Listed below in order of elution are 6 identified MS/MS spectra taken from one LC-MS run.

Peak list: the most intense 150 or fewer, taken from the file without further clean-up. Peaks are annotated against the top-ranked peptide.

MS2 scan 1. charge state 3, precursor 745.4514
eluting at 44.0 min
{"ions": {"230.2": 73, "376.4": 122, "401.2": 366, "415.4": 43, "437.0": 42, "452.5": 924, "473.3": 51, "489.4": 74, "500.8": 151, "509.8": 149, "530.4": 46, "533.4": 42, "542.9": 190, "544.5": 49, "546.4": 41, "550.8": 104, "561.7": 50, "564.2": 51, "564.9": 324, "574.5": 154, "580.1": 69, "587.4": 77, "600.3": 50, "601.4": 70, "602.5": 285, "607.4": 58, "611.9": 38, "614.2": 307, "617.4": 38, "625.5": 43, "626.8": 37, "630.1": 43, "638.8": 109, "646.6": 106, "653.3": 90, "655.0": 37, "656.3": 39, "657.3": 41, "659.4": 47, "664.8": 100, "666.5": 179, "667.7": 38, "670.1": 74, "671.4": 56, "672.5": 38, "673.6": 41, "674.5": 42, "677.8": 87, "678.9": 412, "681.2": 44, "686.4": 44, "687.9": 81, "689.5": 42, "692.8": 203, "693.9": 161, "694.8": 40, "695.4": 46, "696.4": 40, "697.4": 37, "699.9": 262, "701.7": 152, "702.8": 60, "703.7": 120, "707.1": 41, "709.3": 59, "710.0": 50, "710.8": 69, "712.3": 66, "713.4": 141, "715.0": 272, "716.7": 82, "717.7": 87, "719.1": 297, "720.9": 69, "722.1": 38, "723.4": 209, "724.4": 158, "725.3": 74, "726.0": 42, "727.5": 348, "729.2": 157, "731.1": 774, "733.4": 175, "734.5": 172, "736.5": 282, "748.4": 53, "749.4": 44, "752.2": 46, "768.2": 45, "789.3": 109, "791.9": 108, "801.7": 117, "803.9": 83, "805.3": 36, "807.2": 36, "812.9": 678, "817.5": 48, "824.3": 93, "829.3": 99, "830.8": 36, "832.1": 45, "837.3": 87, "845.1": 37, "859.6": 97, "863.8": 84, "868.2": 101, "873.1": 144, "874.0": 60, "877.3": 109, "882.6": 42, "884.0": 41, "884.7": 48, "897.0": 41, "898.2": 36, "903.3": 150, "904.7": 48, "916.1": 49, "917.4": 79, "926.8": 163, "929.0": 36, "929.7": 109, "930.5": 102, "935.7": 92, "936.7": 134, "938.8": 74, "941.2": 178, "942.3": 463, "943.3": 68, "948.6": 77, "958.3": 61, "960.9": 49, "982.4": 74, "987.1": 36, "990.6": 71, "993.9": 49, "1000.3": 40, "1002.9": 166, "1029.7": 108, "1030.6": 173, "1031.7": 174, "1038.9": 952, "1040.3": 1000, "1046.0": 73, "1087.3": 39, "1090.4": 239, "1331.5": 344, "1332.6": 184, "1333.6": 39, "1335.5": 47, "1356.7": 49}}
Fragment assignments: 376.4: y1; 489.4: y2; 452.5: y4++; 509.8: y5++; 574.5: y6++; 638.8: y7++; 703.7: y8++; 587.4: b1; 1331.5: b7; 666.5: b7++; 801.7: a3; 1332.6: b7 iso1
Interpretation: (+229.16)-K(+229.16)LEEEEDGK(+229.16)LK(+229.16)
Estimated confidence: 99%
Other contenders: none found
Monoisotopic mass: 2233.3341 Da; Protein's organism: Homo sapiens

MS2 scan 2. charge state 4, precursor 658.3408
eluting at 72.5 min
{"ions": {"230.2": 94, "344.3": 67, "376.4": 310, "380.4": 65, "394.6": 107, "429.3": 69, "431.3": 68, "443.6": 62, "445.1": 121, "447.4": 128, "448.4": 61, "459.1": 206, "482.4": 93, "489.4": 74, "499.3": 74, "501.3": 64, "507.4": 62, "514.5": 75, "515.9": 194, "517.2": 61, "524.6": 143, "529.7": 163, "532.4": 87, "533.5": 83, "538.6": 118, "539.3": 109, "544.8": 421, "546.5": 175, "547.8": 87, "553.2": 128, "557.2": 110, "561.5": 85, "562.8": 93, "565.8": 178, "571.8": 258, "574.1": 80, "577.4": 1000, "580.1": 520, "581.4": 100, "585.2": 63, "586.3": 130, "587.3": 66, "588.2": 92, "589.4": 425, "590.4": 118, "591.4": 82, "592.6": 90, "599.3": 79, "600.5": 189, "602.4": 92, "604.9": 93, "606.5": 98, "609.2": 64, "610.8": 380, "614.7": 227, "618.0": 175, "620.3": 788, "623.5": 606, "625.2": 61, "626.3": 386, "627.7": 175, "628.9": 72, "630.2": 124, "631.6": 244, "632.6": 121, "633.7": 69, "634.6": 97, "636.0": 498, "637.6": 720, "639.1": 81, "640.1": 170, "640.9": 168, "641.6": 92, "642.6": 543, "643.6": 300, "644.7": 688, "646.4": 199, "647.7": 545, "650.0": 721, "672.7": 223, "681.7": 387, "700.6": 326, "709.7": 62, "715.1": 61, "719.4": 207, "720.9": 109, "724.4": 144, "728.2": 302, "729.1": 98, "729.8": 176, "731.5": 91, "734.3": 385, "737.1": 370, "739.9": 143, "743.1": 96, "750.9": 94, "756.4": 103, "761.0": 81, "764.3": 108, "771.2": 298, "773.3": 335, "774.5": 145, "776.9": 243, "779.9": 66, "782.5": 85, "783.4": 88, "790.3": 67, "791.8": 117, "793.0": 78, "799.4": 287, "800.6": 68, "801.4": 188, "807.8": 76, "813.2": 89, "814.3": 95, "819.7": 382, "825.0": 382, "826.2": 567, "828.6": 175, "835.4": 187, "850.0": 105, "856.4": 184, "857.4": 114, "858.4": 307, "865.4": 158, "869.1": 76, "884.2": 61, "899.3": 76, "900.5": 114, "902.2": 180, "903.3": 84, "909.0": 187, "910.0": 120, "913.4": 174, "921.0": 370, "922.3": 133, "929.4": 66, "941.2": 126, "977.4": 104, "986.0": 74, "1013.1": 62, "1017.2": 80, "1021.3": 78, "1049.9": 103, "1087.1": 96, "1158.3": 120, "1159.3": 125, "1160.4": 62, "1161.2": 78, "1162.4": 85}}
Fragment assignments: 431.3: y3; 532.4: y4; 589.4: y5; 773.3: y7; 737.1: y12++; 858.4: y14++; 499.3: b2; 515.9: b6++; 580.1: b7++; 929.4: b12++; 620.3: b12+++; 986.0: b13++; 681.7: b14+++; 700.6: b15+++; 734.3: b16+++; 819.7: b18+++; 590.4: y5 iso1; 774.5: y7 iso1
Interpretation: (+229.16)-RLC(+57.02)QENQWLRDELAGTQQR
Estimated confidence: 99%
Other contenders: none found
Monoisotopic mass: 2629.3346 Da; Protein's organism: Homo sapiens

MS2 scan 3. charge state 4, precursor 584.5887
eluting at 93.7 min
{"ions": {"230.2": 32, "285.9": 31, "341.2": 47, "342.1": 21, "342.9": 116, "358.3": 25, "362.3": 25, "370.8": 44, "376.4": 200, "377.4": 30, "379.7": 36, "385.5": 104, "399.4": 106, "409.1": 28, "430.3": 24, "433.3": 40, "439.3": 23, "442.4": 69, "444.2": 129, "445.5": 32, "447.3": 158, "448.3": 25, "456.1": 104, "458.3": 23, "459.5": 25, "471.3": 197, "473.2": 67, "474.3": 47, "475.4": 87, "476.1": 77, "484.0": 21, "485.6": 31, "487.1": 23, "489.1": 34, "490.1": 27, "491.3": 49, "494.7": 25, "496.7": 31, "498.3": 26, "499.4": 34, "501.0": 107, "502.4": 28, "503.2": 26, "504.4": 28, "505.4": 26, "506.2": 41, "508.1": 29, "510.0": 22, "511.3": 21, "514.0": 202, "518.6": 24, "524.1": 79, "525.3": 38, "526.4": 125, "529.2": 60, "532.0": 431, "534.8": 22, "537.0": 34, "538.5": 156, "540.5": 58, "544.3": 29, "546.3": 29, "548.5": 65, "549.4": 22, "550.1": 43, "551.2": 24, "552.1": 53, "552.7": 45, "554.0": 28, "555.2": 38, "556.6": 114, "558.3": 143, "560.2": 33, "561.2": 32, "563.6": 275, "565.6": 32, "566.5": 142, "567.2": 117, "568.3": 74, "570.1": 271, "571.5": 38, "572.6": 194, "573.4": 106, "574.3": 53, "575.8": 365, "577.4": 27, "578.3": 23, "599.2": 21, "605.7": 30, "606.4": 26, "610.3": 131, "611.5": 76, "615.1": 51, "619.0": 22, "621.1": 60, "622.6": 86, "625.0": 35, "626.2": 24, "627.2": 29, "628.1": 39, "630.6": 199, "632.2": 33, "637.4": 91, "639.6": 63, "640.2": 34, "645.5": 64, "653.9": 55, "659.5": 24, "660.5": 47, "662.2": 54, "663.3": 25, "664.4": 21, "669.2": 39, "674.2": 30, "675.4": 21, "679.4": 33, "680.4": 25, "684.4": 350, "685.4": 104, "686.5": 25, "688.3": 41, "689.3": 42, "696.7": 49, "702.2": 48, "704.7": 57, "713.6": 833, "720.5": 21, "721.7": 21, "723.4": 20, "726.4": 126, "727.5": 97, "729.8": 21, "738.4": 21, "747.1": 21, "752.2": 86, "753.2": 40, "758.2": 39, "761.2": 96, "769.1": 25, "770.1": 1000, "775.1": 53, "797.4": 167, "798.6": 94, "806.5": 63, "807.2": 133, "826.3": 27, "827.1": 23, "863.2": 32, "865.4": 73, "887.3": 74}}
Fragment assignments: 376.4: y1; 447.3: y2; 610.3: y3; 723.4: y4; 563.6: y7++; 713.6: y10++; 770.1: y11++; 684.4: b4; 797.4: b5; 807.2: b12++; 538.5: b12+++; 630.6: b14+++; 377.4: y1 iso1; 448.3: y2 iso1; 685.4: b4 iso1
Interpretation: (+229.16)-IVQNILGNEHQHLYAK(+229.16)
Estimated confidence: 99%
Other contenders: none found
Monoisotopic mass: 2334.3214 Da; Protein's organism: Homo sapiens

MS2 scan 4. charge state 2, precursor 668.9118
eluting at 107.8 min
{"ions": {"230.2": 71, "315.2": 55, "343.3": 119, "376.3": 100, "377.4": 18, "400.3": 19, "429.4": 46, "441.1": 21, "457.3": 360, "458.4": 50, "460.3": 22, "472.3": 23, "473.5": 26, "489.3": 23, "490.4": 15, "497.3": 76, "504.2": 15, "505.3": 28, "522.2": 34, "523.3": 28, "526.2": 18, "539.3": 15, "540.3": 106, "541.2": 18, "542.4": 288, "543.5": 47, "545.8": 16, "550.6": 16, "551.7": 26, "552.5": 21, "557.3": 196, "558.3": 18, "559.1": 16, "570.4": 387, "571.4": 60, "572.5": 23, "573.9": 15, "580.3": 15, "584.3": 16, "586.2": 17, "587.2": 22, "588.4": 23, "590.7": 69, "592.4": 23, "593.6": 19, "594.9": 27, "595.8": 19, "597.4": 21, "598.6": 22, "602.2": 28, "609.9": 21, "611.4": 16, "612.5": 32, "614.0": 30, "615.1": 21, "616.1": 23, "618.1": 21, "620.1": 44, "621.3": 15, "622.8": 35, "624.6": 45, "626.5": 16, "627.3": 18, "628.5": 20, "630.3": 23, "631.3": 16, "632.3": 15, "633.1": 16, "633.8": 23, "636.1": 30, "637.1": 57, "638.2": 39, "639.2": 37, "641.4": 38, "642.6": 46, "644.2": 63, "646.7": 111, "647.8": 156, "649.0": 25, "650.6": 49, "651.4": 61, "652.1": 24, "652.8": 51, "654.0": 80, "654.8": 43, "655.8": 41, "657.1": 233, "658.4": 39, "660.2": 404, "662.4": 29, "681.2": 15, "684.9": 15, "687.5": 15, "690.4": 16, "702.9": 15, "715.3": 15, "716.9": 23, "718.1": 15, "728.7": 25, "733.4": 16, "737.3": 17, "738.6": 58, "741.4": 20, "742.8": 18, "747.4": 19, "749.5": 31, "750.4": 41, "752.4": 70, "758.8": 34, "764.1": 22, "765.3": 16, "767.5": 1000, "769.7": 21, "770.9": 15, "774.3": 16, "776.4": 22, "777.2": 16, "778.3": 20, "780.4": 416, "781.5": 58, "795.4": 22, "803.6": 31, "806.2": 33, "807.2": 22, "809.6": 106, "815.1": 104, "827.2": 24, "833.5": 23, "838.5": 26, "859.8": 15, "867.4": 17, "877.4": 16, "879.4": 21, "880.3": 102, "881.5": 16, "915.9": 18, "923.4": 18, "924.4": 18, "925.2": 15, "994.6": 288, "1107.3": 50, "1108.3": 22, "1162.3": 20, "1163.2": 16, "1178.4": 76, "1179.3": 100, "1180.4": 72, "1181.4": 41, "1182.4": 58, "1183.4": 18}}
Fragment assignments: 460.3: y4; 557.3: y5; 767.5: y7; 994.6: y9; 343.3: b1; 457.3: b2; 570.4: b3; 780.4: b5; 540.3: y5-NH3; 749.5: y7-H2O; 315.2: a1; 429.4: a2; 542.4: a3; 660.2: prec-H2O++; 458.4: b2 iso1; 541.2: y5-NH3 iso1; 558.3: y5 iso1; 571.4: b3 iso1; 781.5: b5 iso1
Interpretation: (+229.16)-LNIPLPPTSR
Estimated confidence: 90%
Other contenders: none found
Monoisotopic mass: 1335.8077 Da; Protein's organism: Homo sapiens

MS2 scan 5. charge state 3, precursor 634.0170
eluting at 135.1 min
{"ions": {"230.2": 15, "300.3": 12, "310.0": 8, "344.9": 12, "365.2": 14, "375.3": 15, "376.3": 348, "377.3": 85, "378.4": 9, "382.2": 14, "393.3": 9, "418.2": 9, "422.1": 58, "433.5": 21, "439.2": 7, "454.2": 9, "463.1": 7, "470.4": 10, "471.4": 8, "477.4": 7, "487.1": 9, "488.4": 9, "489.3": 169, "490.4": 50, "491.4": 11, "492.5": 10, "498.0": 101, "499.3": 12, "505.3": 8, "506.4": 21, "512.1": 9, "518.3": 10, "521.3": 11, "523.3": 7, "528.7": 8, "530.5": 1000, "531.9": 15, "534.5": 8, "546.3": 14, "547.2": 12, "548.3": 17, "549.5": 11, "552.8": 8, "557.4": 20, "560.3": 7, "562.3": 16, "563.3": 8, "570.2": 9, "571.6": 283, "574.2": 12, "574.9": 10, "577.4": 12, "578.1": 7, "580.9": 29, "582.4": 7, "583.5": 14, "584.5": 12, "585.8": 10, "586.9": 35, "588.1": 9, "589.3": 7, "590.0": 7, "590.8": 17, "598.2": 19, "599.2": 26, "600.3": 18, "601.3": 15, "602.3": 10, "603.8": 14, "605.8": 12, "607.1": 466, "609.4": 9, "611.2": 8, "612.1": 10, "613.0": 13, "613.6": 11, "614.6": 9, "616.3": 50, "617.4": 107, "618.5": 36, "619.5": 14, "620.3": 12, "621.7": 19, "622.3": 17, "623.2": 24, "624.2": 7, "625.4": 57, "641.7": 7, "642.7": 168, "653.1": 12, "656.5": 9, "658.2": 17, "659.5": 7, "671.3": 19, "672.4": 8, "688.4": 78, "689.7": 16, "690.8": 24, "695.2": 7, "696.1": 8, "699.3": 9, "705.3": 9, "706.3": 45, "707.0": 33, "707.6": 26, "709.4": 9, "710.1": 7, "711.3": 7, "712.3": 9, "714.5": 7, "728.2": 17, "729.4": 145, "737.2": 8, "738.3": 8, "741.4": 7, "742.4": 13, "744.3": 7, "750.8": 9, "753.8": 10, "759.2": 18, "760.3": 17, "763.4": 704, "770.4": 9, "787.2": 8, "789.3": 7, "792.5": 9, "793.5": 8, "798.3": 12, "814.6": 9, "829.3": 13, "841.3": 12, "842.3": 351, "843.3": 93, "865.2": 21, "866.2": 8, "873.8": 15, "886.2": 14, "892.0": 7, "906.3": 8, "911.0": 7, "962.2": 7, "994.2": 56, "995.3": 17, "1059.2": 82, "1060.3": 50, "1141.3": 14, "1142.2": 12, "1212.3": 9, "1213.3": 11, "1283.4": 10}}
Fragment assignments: 376.3: y1; 489.3: y2; 617.4: y3; 688.4: y4; 498.0: b6++; 571.6: b7++; 607.1: b8++; 642.7: b9++; 706.3: b10++; 763.4: b11++; 377.3: y1 iso1; 490.4: y2 iso1; 618.5: y3 iso1
Interpretation: (+229.16)-IAC(+57.02)YQEFAAQLK(+229.16)
Estimated confidence: 90%
Other contenders: none found
Monoisotopic mass: 1899.0330 Da; Protein's organism: Homo sapiens

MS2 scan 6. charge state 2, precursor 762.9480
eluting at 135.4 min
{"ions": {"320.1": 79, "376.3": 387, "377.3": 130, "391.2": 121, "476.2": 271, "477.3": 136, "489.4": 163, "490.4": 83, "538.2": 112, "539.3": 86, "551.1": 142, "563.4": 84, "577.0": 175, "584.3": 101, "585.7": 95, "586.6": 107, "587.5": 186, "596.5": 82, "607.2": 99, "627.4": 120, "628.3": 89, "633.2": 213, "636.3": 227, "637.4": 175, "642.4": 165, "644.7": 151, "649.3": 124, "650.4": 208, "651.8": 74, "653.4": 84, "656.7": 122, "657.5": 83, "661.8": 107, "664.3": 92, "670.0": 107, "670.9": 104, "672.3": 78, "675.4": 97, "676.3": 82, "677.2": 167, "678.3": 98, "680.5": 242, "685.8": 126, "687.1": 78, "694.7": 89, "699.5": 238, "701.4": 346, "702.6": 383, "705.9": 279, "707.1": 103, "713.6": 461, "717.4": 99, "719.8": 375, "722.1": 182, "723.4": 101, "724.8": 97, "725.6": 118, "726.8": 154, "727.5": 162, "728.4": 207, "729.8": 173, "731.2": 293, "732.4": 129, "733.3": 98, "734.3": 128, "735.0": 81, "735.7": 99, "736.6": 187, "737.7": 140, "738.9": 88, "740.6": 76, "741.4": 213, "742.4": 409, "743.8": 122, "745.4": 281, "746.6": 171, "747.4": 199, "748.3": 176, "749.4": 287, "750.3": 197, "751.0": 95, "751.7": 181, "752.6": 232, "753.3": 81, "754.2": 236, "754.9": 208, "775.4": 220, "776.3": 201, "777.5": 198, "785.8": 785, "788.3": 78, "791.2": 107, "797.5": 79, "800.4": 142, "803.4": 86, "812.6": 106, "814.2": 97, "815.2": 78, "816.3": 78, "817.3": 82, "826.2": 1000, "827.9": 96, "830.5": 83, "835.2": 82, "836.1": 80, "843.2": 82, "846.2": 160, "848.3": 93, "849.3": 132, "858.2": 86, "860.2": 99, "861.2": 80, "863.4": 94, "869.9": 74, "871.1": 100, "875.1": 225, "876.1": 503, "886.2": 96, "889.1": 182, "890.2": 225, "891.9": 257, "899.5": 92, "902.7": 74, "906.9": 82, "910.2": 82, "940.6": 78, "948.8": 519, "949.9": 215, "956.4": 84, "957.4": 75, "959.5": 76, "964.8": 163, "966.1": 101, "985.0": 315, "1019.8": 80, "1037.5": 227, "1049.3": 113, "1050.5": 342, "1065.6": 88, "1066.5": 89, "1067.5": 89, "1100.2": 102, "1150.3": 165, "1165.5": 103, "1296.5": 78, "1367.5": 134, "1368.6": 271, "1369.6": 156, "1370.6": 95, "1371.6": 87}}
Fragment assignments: 376.3: y1; 489.4: y2; 636.3: y3; 749.4: y4; 476.2: b2; 563.4: b3; 677.2: b4; 754.2: prec-H2O++; 377.3: y1 iso1; 678.3: b4 iso1
Interpretation: (+229.16)-MDSNVLFLK(+229.16)
Estimated confidence: 90%
Other contenders: none found
Monoisotopic mass: 1523.8787 Da; Protein's organism: Homo sapiens

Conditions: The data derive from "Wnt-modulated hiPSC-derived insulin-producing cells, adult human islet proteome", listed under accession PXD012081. The sample derives from Homo sapiens. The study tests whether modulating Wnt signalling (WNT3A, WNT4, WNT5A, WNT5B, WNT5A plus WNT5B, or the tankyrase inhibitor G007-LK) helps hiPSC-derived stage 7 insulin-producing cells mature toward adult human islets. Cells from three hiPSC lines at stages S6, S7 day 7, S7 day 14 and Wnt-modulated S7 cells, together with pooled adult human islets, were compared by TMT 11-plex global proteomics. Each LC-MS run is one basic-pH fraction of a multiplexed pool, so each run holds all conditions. Recorded for this sample: run type: fraction series; material: hiPSC-derived pancreatic endocrine cells and adult pancreatic islets (mixed in TMT pool); extract: basic pH reversed-phase peptide fraction. Enzymatic digestion was performed using trypsin. Peptides were fragmented with CID and the spectra were recorded on Orbitrap Fusion. The fragment scans are low resolution (about ±0.5 m/z).